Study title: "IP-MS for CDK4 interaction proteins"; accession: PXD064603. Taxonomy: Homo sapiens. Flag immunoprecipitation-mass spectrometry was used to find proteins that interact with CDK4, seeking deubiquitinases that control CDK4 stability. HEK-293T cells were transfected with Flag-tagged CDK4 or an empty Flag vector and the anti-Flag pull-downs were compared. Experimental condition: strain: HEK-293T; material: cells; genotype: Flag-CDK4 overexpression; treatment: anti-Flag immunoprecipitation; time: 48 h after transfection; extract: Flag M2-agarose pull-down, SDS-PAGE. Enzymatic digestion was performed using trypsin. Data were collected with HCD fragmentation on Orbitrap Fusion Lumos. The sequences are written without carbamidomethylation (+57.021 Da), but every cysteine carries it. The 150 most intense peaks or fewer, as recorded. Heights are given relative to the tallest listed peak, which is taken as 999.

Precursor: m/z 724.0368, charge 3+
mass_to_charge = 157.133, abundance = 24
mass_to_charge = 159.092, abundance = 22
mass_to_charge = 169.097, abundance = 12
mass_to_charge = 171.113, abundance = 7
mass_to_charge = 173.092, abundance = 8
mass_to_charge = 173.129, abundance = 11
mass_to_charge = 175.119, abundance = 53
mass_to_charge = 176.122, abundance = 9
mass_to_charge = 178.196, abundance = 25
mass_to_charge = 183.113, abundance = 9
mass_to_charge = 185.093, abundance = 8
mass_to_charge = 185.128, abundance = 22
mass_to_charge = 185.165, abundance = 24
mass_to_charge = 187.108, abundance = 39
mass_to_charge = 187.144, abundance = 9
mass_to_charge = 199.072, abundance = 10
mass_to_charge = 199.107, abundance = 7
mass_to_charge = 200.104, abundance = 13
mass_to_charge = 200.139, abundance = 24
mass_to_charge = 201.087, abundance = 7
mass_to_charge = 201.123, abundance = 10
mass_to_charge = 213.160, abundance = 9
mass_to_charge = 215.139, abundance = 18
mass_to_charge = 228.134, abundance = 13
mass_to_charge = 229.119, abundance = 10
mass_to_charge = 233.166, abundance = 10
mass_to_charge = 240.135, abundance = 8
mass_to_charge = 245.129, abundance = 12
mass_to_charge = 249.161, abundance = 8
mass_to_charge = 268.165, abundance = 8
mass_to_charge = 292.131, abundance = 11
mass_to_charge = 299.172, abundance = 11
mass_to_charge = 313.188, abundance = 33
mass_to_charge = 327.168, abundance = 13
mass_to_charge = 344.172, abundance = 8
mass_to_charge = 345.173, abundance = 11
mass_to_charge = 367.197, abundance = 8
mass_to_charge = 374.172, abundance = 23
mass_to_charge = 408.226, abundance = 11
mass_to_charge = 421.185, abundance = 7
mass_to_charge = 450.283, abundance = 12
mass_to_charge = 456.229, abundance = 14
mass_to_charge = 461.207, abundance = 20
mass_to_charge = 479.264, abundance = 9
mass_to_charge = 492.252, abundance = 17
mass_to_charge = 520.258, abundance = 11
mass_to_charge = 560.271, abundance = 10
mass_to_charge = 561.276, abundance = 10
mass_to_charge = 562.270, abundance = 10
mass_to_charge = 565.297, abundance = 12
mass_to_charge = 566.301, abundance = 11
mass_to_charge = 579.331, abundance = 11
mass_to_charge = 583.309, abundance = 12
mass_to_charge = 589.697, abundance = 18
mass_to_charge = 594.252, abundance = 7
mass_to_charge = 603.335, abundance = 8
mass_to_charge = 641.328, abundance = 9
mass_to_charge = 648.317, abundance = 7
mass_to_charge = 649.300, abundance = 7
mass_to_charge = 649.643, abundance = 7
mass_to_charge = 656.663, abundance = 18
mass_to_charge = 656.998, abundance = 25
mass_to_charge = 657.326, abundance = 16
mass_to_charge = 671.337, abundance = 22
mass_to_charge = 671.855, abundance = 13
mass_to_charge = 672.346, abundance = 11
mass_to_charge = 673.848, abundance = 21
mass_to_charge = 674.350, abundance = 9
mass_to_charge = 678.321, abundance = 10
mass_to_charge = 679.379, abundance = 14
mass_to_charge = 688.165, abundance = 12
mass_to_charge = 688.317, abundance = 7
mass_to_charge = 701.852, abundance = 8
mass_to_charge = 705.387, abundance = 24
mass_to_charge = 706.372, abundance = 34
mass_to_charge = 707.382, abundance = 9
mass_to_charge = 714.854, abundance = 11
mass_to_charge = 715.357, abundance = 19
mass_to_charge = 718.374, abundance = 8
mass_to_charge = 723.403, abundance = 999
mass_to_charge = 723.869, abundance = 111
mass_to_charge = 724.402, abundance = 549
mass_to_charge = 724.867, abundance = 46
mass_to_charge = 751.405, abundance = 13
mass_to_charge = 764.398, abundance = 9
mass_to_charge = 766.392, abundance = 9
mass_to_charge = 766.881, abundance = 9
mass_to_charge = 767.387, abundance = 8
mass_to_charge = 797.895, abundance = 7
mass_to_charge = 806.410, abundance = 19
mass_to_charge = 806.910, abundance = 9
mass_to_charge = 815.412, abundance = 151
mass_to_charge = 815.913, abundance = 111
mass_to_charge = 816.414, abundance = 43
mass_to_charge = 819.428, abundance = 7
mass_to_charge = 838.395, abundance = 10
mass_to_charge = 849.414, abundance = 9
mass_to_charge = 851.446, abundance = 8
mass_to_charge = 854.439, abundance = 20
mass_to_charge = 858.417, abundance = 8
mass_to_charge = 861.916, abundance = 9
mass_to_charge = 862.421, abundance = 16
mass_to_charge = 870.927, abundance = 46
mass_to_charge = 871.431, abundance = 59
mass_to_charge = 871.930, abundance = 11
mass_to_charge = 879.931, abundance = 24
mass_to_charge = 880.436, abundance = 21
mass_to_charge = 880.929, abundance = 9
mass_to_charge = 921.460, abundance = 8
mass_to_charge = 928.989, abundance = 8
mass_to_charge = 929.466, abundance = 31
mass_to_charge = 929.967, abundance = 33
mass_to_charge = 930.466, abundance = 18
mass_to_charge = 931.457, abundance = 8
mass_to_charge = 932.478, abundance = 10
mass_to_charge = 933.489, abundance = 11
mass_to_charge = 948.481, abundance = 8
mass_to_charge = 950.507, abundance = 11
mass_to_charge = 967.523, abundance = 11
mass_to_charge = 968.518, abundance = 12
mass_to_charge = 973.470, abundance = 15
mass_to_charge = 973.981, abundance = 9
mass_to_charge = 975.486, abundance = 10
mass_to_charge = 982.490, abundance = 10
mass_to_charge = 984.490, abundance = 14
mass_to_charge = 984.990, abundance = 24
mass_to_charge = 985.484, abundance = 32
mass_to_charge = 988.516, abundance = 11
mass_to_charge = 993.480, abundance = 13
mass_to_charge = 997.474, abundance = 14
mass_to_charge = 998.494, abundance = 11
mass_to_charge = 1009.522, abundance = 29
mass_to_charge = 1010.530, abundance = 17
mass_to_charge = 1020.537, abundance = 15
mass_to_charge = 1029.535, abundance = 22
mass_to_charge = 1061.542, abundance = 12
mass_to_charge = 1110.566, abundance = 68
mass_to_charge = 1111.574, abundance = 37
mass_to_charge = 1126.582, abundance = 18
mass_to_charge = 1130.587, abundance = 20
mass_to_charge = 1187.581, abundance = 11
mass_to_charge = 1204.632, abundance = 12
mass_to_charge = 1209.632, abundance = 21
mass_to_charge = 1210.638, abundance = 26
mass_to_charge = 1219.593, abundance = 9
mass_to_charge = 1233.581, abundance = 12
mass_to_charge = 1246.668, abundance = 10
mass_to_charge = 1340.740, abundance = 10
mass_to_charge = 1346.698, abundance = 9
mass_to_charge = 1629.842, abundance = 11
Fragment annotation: y1 +R 175.119; y3 +FK 450.283; y4 +E 579.331; y8 1009.522; y9 +T 1110.566; y10 +V 1209.632; y11 +H 1346.698; y11++ 673.848; y13++ +GE 766.881; y14++ +P 815.412; y15++ +E 879.931; y16++ +V 929.466; y17++ +Q 993.480; b2 +LA 185.128; b3 +Q 313.188; b18++ 998.494; y15-H2O++ 870.927; y17-H2O++ 984.490; y17-NH3++ 984.990; b8-H2O 806.410; a2 157.133; precursor-NH3+++ 718.374; AQV internal 299.172; PGEH internal 421.185; y1 13C 176.122; y11++ 13C 674.350; y13++ 13C 767.387; y14++ 13C 815.913; y14++ 13C2 816.414; y15-H2O++ 13C 871.431; y15-H2O++ 13C2 871.930; y15++ 13C 880.436; y15++ 13C2 880.929; y16++ 13C 929.967; y16++ 13C2 930.466; y17-NH3++ 13C 985.484; y8 13C 1010.530; y9 13C 1111.574; y10 13C 1210.638
Putative IDs: {"LAQVEPGEHVTGMELEFKR": "confident, 99%"}
Modifications: none | Formula: C95H152N26O30S | Calculated mass: 2169.0888 Da | Precursor error: -0.1 ppm | Share of listed intensity explained: 27% | Source protein: Receptor-type tyrosine-protein phosphatase S (PTPRS, Q13332) | Residues: 1668-1686 | Protein's organism: Homo sapiens | Neutral mass: 2169.089 Da